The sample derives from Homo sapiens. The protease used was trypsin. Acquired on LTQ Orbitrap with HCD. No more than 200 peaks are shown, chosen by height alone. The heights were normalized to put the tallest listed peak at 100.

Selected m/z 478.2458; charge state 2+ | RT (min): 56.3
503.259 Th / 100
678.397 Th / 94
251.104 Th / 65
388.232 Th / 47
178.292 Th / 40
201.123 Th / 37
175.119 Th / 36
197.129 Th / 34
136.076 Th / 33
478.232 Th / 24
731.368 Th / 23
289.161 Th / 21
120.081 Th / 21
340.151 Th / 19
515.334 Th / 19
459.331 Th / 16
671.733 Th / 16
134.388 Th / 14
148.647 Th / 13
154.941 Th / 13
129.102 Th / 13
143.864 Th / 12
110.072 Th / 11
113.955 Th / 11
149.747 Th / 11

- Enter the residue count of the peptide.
  Number of residues: 8.

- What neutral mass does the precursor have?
  The neutral mass is 954.477 Da, from (m/z − 1.00728) × 2.

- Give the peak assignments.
  175.119 y1 +R, 289.161 y2 +N, 388.232 y3 +V, 503.259 y4 +D, 731.368 y6 +DL, 340.151 b3 +[Gln->pyro-Glu]-QID, 197.129 a2

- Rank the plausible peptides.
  {"[Gln->pyro-Glu]-QIDLDVNR": 0.99}